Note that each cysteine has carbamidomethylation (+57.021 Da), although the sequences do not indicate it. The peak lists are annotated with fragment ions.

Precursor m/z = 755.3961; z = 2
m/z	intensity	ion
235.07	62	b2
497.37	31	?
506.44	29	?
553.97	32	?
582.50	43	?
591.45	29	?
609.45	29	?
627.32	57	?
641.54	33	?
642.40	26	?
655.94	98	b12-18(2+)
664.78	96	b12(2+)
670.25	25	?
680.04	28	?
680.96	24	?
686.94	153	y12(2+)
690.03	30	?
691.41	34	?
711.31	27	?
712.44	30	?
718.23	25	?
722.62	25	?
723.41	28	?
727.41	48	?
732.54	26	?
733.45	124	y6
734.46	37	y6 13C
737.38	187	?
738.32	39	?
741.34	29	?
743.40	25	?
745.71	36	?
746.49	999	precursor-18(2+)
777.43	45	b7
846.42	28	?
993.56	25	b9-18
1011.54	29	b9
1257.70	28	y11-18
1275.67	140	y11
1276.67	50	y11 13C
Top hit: HPSTLQLPHLGFY - secure, 99%
Error: +0.0 ppm
Intensity explained: 65%
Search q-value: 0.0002

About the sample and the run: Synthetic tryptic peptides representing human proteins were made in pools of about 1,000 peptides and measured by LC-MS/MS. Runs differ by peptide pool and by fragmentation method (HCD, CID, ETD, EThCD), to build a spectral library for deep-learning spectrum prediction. Recorded for this sample: run type: standard; material: synthetic tryptic peptide pool. For these measurements the instrument was Orbitrap Fusion ETD and fragmentation was done by CID. MS2 resolution: low (0.5 m/z tolerance). The peptides are synthetic standards.